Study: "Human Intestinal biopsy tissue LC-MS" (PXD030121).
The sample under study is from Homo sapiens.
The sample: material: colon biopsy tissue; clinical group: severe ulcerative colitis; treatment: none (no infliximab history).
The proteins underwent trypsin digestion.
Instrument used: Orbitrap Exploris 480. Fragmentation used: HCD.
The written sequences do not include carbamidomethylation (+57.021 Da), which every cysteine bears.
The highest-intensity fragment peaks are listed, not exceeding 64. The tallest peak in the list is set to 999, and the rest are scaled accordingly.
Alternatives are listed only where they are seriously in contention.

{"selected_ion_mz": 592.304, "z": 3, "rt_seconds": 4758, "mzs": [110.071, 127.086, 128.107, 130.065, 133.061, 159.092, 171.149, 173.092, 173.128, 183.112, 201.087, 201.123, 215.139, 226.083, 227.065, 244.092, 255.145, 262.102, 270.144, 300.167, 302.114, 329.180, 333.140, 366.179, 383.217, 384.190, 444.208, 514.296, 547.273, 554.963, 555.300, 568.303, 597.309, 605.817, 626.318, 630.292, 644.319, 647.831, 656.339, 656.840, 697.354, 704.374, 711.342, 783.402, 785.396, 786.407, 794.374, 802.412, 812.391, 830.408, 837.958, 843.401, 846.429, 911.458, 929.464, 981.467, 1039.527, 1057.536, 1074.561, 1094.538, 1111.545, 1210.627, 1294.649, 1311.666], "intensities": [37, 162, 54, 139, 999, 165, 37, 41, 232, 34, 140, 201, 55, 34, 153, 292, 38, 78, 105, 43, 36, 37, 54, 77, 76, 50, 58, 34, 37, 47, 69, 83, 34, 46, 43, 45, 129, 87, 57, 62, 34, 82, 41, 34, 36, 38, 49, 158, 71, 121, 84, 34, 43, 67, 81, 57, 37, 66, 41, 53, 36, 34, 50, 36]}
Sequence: VTSIQDWVQK(carb)TIAEN, probability 0.90
PTMs: carbamylation on K10; Chemical formula: C77H123N21O27; Matched intensity: 66%; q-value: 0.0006; Residues whose order the peaks leave open: V1-T2, S3-D6, T11-I12
Assignments:
| m/z | ion |
|---|---|
| 133.06 | y1 |
| 262.10 | y2 |
| 333.14 | y3 |
| 547.27 | y5 |
| 846.43 | y7 |
| 201.12 | b2 |
| 644.32 | b6 |
| 830.41 | b7 |
| 929.46 | b8 |
| 1057.54 | b9 |
| 244.09 | y2-H2O |
| 183.11 | b2-H2O |
| 270.14 | b3-H2O |
| 626.32 | b6-H2O |
| 812.39 | b7-H2O |
| 911.46 | b8-H2O |
| 1039.53 | b9-H2O |
| 1210.63 | b10-H2O |
| 605.82 | b10-H2O++ |
| 1311.67 | b11-H2O |
| 656.34 | b11-H2O++ |
| 656.84 | b11-NH3++ |
| 173.13 | a2 |
| 802.41 | a7 |
| 173.09 | int AE-CO |
| 201.09 | int AE |
| 215.14 | int TI |
| 300.17 | int QK(carb) |
| 302.11 | int DW |
| 329.18 | int SIQ |
| 444.21 | int SIQD |
| 514.30 | int QK(carb)TI |
| 159.09 | W immonium |